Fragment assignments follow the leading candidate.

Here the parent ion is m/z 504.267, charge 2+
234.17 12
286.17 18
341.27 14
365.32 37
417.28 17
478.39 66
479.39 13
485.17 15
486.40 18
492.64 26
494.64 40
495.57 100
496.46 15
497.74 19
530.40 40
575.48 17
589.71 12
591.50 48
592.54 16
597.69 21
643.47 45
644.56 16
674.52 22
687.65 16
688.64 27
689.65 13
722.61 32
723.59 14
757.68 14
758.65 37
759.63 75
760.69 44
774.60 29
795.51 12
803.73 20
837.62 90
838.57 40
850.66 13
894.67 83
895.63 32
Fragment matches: 234.17 y2 +SK, 365.32 y3 +M, 478.39 y4 +L, 591.50 y5 +L, 722.61 y6 +M, 837.62 y7 +D, 894.67 y8 +G, 286.17 b3 +LGD, 417.28 b4 +M, 530.40 b5 +L, 643.47 b6 +L, 774.60 b7 +M, 495.57 prec-H2O++, 479.39 y4 isotope, 592.54 y5 isotope, 644.56 b6 isotope, 723.59 y6 isotope, 838.57 y7 isotope, 895.63 y8 isotope
Peptide: LGDMLLMSK, probability 99%
Modified residues: none | Chemical formula: C43H78N10O13S2 | Share of listed intensity explained: 60% | Precursor neutral mass: 1006.519 Da

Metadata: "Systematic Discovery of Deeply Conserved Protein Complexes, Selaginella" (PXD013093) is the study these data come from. Sample source (organism): Selaginella moellendorffii. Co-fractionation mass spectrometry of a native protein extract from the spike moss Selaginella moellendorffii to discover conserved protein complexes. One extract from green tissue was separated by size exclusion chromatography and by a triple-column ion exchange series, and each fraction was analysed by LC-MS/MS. Conditions of this sample: run type: fraction series; material: green tissue; extract: native protein extract, size exclusion chromatography; fraction: SEC fraction 20. Proteins were cut into peptides with trypsin. Instrument used: Orbitrap Fusion Lumos. The fragment scans are low resolution (about ±0.5 m/z).